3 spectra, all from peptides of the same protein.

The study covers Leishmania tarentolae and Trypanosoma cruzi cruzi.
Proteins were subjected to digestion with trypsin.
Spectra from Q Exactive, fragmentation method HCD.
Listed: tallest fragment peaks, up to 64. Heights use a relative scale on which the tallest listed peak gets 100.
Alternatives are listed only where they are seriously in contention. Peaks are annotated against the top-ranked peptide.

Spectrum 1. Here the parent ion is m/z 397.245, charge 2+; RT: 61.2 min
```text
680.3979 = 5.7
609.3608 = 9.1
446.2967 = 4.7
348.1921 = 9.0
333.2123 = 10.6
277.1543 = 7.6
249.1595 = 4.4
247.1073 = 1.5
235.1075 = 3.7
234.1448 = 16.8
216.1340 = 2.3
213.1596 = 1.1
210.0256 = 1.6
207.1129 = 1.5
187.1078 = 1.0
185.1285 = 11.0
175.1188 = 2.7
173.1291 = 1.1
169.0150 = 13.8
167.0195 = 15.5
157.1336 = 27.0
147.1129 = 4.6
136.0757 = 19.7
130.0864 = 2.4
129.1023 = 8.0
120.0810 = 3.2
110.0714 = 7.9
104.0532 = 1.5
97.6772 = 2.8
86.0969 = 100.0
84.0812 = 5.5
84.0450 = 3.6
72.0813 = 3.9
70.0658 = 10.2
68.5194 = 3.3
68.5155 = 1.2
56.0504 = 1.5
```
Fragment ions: 147.1129: y1+, 234.1448: y2+, 333.2123: y3+, 446.2967: y4+, 609.3608: y5+, 680.3979: y6+, 185.1285: b2+, 348.1921: b3+, 129.1023: y1-H2O+, 130.0864: y1-NH3+, 216.1340: y2-H2O+, 157.1336: a2+, 187.1078: internal VS, 207.1129: internal AY-CO, 213.1596: internal LV, 235.1075: internal AY, 249.1595: internal YL-CO, 277.1543: internal YL, 72.0813: imm V, 84.0812: imm K-NH3, 86.0969: imm L/I, 136.0757: imm Y
Peptide: LAYLVSK [0.99]

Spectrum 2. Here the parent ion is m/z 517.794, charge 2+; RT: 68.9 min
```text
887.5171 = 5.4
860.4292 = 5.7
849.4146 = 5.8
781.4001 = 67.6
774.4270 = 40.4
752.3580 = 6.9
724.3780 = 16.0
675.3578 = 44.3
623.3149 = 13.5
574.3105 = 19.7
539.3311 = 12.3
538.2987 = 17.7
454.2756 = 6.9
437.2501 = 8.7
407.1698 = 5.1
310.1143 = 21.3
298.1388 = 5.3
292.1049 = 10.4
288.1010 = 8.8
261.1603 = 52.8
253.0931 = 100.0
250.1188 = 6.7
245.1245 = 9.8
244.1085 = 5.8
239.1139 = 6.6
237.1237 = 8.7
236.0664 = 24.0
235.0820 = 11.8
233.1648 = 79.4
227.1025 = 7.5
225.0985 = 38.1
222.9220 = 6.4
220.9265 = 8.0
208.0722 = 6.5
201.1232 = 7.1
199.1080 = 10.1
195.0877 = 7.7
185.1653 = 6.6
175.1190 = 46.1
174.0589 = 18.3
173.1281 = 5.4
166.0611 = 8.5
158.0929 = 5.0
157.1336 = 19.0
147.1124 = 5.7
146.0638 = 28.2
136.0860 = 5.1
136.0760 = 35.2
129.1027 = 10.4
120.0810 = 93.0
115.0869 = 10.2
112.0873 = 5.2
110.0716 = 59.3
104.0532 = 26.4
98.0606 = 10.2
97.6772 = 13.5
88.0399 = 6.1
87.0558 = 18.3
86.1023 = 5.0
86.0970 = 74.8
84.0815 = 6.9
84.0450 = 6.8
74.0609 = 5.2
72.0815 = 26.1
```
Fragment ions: 175.1190: y1+, 437.2501: y3+, 574.3105: y4+, 675.3578: y5+, 774.4270: y6+, 887.5171: y7+, 261.1603: b2+, 158.0929: y1-NH3+, 233.1648: a2+, 173.1281: internal VT-CO, 201.1232: internal VT, 239.1139: internal TH, 72.0815: imm V, 74.0609: imm T, 86.0970: imm L/I, 110.0716: imm H, 112.0873: imm R-NH3, 120.0810: imm F, 136.0760: imm Y
Peptide: FLVTHYVR [0.99]
Probably co-isolated: DHGWYISR/2 at m/z 517.25, with 253.0931: b2+, 310.1143: b3+, 538.2987: y4+, 724.3780: y5+, 781.4001: y6+

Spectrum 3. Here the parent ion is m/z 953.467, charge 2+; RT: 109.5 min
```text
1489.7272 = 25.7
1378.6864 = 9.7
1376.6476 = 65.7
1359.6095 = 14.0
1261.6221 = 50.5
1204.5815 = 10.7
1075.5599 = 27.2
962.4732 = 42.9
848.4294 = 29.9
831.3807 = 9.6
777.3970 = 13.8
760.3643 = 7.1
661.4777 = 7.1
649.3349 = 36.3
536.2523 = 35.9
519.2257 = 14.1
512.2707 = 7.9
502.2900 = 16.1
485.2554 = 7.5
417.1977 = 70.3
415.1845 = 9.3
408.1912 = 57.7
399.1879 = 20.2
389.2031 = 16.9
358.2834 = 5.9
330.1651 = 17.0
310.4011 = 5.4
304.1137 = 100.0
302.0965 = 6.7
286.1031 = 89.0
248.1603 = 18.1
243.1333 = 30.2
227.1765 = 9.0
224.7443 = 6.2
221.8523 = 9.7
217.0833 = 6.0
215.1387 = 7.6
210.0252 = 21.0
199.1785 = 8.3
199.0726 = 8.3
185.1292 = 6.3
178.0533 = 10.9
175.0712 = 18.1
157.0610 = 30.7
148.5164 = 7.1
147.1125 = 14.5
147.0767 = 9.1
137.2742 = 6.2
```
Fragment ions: 147.1125: y1+, 248.1603: y2+, 408.1912: y3+, 536.2523: y4+, 649.3349: y5+, 777.3970: y6+, 848.4294: y7+, 962.4732: y8+, 1075.5599: y9+, 1261.6221: y11+, 1376.6476: y12+, 1489.7272: y13+, 175.0712: b2+, 304.1137: b3+, 417.1977: b4+, 831.3807: b8+, 519.2257: y4-NH3+, 760.3643: y6-NH3+, 1359.6095: y12-NH3+, 157.0610: b2-H2O+, 286.1031: b3-H2O+, 399.1879: b4-H2O+, 512.2707: b5-H2O+, 147.0767: a2+, 389.2031: a4+, 199.0726: internal SE-H2O, 199.1785: internal LL-CO, 215.1387: internal EL-CO, 217.0833: internal SE, 227.1765: internal LL, 243.1333: internal EL, 302.0965: internal DGE, 330.1651: internal SEL, 415.1845: internal LDGE
Peptide: SSELLDGELNAQLQC[Carbamidomethyl]TK [0.99]

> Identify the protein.
RESC1/2 CYTH-like domain-containing protein (LtaPh_3329700, A0A640KR83, Leishmania tarentolae).

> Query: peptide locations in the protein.
LAYLVSK (247-253), SSELLDGELNAQLQCTK (360-376), FLVTHYVR (384-391).

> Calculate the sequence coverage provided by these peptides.
32 of 535 residues (6%).